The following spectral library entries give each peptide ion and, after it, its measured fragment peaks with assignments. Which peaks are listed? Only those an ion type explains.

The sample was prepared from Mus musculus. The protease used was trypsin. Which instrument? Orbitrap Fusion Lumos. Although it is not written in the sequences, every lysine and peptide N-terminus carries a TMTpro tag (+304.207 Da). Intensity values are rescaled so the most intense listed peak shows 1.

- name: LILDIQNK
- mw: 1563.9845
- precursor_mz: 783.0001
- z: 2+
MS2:
peak 242.150 0.03 <int. IQ>,
peak 305.214 0.48 <tag ion>,
peak 342.203 0.04 <int. ILD>,
peak 390.304 0.35 <a1>,
peak 418.298 1.00 <b1>,
peak 451.320 0.44 <y1>,
peak 503.388 0.09 <a2>,
peak 531.382 0.58 <b2>,
peak 548.336 0.03 <y2-17>,
peak 565.363 0.36 <y2>,
peak 616.472 0.03 <a3>,
peak 644.466 0.28 <b3>,
peak 676.397 0.09 <y3-17>,
peak 693.423 0.37 <y3>,
peak 759.494 0.88 <b4>,
peak 806.505 0.40 <y4>,
peak 844.584 0.06 <a5>,
peak 872.576 0.28 <b5>,
peak 904.506 0.05 <y5-17>,
peak 921.532 0.24 <y5>,
peak 1000.637 0.19 <b6>,
peak 1034.615 0.24 <y6>,
peak 1114.679 0.11 <b7>,
peak 1130.675 0.03 <y7-17>,
peak 1147.699 0.22 <y7>
$$$$
Confidence in the match: confident

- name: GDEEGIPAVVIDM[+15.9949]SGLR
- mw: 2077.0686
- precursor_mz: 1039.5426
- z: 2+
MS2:
peak 158.092 0.04 <y1-17>,
peak 175.119 0.18 <y1>,
peak 268.165 0.12 <int. GIP>,
peak 305.214 0.06 <tag ion>,
peak 345.224 0.14 <y3>,
peak 362.236 0.09 <b1>,
peak 367.234 0.10 <int. PAVV>,
peak 415.229 0.06 <y4-17>,
peak 432.256 0.14 <y4>,
peak 477.263 0.37 <b2>,
peak 480.318 0.04 <int. PAVVI>,
peak 515.293 0.93 <y5-64>,
peak 578.310 0.06 <a3>,
peak 579.292 0.22 <y5>,
peak 595.345 0.05 <int. PAVVID>,
peak 606.305 0.15 <b3>,
peak 630.320 0.08 <y6-64>,
peak 694.317 0.03 <y6>,
peak 707.352 0.08 <a4>,
peak 735.348 0.25 <b4>,
peak 743.403 0.07 <y7-64>,
peak 792.369 0.72 <b5>,
peak 842.471 0.10 <y8-64>,
peak 877.458 0.44 <a6>,
peak 887.440 0.04 <b6-18>,
peak 905.452 1.00 <b6>,
peak 941.540 0.06 <y9-64>,
peak 1012.575 0.04 <y10-64>,
peak 1073.542 0.13 <b8>,
peak 1109.629 0.88 <y11-64>,
peak 1144.615 0.03 <a9>,
peak 1172.611 0.11 <b9>,
peak 1173.626 0.23 <y11>,
peak 1222.713 0.06 <y12-64>,
peak 1271.680 0.07 <b10>,
peak 1279.734 0.25 <y13-64>,
peak 1343.731 0.03 <y13>,
peak 1408.777 0.11 <y14-64>,
peak 1499.788 0.06 <b12>,
peak 1537.819 0.26 <y15-64>,
peak 1601.820 0.05 <y15>,
peak 1652.845 0.04 <y16-64>
$$$$
Confidence in the match: confident

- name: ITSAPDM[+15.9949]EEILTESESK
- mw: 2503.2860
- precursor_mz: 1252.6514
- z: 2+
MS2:
peak 213.087 0.08 <int. PD>,
peak 305.214 0.54 <tag ion>,
peak 360.121 0.04 <int. PDM[+15.9949]>,
peak 390.303 0.40 <a1>,
peak 418.298 1.00 <b1>,
peak 451.319 0.45 <y1>,
peak 519.346 0.41 <b2>,
peak 538.352 0.56 <y2>,
peak 578.384 0.09 <a3>,
peak 588.367 0.17 <b3-18>,
peak 606.378 0.65 <b3>,
peak 618.206 0.10 <int. PDM[+15.9949]EE>,
peak 649.421 0.20 <a4>,
peak 659.405 0.22 <b4-18>,
peak 667.394 0.17 <y3>,
peak 677.415 0.84 <b4>,
peak 754.425 0.51 <y4>,
peak 865.460 0.06 <y5-18>,
peak 883.467 0.24 <y5>,
peak 889.495 0.26 <b6>,
peak 972.526 0.05 <b7-64>,
peak 984.517 0.37 <y6>,
peak 1097.600 0.32 <y7>,
peak 1101.573 0.06 <b8-64>,
peak 1210.681 0.08 <y8>,
peak 1220.651 0.06 <precursor-64^2>,
peak 1230.617 0.10 <b9-64>,
peak 1339.719 0.09 <y9>,
peak 1763.890 0.09 <y13-64>,
peak 1764.888 0.17 <y13-64 M+1>
$$$$
Confidence in the match: confident

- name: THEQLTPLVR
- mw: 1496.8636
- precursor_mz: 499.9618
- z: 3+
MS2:
peak 110.071 0.44 <immonium H>,
peak 158.092 0.04 <y1-17>,
peak 175.119 0.35 <y1>,
peak 183.149 0.07 <int. PL-28>,
peak 211.144 0.09 <int. PL>,
peak 239.114 0.04 <int. HE-28>,
peak 240.098 0.08 <int. EQ-18>,
peak 258.108 0.05 <int. EQ>,
peak 267.108 0.05 <int. HE>,
peak 274.187 0.06 <y2>,
peak 305.214 0.05 <tag ion>,
peak 310.212 0.05 <int. PLV>,
peak 312.192 0.04 <int. LTP>,
peak 370.244 0.03 <y3-17>,
peak 378.267 0.05 <a1>,
peak 387.271 0.08 <y3>,
peak 395.168 0.02 <int. HEQ>,
peak 406.262 0.63 <b1>,
peak 467.297 0.19 <y4-17>,
peak 484.324 1.00 <y4>,
peak 515.326 0.70 <a2>,
peak 525.310 0.12 <b2-18>,
peak 543.321 0.96 <b2>,
peak 567.360 0.03 <y5-18>,
peak 585.371 0.53 <y5>,
peak 644.368 0.22 <a3>,
peak 672.363 0.82 <b3>,
peak 680.444 0.05 <y6-18>,
peak 698.455 0.53 <y6>,
peak 772.426 0.19 <a4>,
peak 782.411 0.06 <b4-18>,
peak 800.422 0.83 <b4>,
peak 808.503 0.08 <y7-18>,
peak 809.488 0.20 <y7-17>,
peak 826.513 0.43 <y7>,
peak 885.512 0.04 <a5>,
peak 895.495 0.03 <b5-18>,
peak 913.506 0.11 <b5>,
peak 937.543 0.05 <y8-18>,
peak 955.554 0.23 <y8>,
peak 996.543 0.14 <b6-18>,
peak 1014.553 0.05 <b6>,
peak 1092.614 0.11 <y9>
$$$$
Confidence in the match: confident

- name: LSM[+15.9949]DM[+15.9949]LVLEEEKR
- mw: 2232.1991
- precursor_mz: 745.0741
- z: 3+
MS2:
peak 175.119 0.56 <y1>,
peak 304.214 0.50 <y2^2>,
peak 390.304 0.49 <a1>,
peak 418.299 1.00 <b1>,
peak 477.336 0.38 <a2>,
peak 505.330 0.41 <b2>,
peak 607.420 0.35 <y2>,
peak 736.463 0.26 <y3>,
peak 767.393 0.82 <b4>,
peak 850.431 0.51 <b5-64>,
peak 865.506 0.67 <y4>,
peak 914.427 0.38 <b5>,
peak 977.526 0.22 <y5-17>,
peak 1090.607 0.27 <y6-17>,
peak 1107.631 0.94 <y6>,
peak 1206.701 0.41 <y7>,
peak 1319.787 0.25 <y8>,
peak 1402.823 0.23 <y9-64>,
peak 1751.916 0.36 <y12-64>
$$$$
Confidence in the match: confident